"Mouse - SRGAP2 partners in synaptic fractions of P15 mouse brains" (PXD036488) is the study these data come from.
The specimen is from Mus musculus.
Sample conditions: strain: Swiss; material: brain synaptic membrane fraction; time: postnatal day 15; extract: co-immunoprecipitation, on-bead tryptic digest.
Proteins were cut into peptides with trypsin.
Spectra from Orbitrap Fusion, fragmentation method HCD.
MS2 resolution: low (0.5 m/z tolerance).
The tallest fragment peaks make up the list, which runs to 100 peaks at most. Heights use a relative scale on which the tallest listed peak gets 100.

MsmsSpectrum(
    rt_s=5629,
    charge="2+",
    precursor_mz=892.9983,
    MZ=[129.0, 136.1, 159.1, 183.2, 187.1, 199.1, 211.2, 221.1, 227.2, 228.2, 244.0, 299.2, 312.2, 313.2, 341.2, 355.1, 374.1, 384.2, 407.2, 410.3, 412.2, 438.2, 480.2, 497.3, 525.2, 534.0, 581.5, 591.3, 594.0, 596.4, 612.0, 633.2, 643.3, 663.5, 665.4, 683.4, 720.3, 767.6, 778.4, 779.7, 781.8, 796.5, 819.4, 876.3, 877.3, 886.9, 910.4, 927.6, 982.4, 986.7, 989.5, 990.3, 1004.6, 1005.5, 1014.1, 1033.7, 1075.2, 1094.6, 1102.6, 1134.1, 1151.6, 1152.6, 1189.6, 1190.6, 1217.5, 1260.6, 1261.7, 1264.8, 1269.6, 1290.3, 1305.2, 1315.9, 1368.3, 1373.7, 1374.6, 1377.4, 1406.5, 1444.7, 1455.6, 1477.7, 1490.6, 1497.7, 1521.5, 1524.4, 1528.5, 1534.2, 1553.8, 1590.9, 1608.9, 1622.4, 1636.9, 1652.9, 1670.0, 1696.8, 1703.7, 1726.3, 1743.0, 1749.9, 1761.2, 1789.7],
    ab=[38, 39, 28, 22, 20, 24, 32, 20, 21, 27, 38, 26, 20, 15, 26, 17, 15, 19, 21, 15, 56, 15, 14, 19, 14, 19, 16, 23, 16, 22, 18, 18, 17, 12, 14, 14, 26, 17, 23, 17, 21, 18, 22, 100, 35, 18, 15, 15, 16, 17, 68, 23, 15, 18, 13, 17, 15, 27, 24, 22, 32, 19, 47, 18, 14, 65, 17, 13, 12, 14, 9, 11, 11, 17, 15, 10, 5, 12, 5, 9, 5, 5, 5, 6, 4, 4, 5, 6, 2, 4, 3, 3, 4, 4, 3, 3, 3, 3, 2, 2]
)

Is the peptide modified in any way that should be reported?
Nope.

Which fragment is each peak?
[(591.3, "y6"), (720.3, "y7"), (819.4, "y8"), (876.3, "y9"), (989.5, "y10"), (1102.6, "y11"), (1189.6, "y12"), (1260.6, "y13"), (1373.7, "y14"), (1444.7, "y15"), (779.7, "y16 2+"), (228.2, "b3"), (341.2, "b4"), (412.2, "b5"), (525.2, "b6"), (596.4, "b7"), (683.4, "b8"), (796.5, "b9"), (1652.9, "y17-H2O"), (665.4, "b8-H2O"), (778.4, "b9-H2O"), (384.2, "a5"), (497.3, "a6"), (877.3, "y9 13C"), (990.3, "y10 13C"), (1190.6, "y12 13C"), (1261.7, "y13 13C"), (1374.6, "y14 13C")]

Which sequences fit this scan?
1) GGILAIASLIGVEGGNSTR	99%

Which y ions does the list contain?
y6, y7, y8, y9, y10, y11, y12, y13, y14, y15 and y16.

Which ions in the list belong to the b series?
b3, b4, b5, b6, b7, b8 and b9.